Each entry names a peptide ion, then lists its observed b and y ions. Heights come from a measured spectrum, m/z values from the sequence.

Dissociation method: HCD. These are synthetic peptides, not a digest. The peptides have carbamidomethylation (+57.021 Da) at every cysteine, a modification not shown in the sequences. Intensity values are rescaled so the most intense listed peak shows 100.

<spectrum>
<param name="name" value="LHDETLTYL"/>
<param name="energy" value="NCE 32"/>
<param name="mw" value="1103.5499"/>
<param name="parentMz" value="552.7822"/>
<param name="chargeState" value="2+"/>
<MZ>295.165 596.267 810.399 132.102 709.352 251.150 495.220 366.177 973.463 405.703 298.637 396.213</MZ>
<height>100 62 60 59 47 40 22 21 13 7 3 3</height>
<label>"y2" "b5" "b7" "y1" "b6" "b2" "b4" "b3" "b8" "b7 2+" "b5 2+" "y3"</label>
</spectrum>

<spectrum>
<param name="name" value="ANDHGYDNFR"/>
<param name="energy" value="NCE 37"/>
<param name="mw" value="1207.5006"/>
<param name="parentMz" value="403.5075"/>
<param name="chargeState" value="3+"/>
<MZ>771.342 436.230 175.119 322.187 551.257 714.321 454.704 495.195 908.401 186.087 512.218 569.239 438.173 517.702</MZ>
<height>100 71 55 37 27 23 17 10 6 3 3 3 2 2</height>
<label>"y6" "y3" "y1" "y2" "y4" "y5" "y7 2+" "b5" "y7" "b2" "y8 2+" "y9 2+" "b4" "b9 2+"</label>
</spectrum>

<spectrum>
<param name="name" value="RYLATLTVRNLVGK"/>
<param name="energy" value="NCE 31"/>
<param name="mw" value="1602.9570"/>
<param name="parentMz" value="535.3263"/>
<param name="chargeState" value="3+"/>
<MZ>700.922 204.134 729.433 651.388 147.113 594.846 605.341 530.330</MZ>
<height>100 64 64 55 36 27 18 9</height>
<label>"b12 2+" "y2" "b13 2+" "b11 2+" "y1" "b10 2+" "b5" "y5"</label>
</spectrum>

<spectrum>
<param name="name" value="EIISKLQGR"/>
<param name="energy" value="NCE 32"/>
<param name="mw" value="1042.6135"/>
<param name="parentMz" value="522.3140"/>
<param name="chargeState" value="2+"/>
<MZ>688.410 801.494 473.283 243.134 401.251 601.378 344.709 360.199 457.793 175.119 232.140 301.193 356.218 684.429</MZ>
<height>100 65 38 35 34 24 19 15 8 7 6 6 4 1</height>
<label>"y6" "y7" "y4" "b2" "y7 2+" "y5" "y6 2+" "y3" "y8 2+" "y1" "y2" "y5 2+" "b3" "b6"</label>
</spectrum>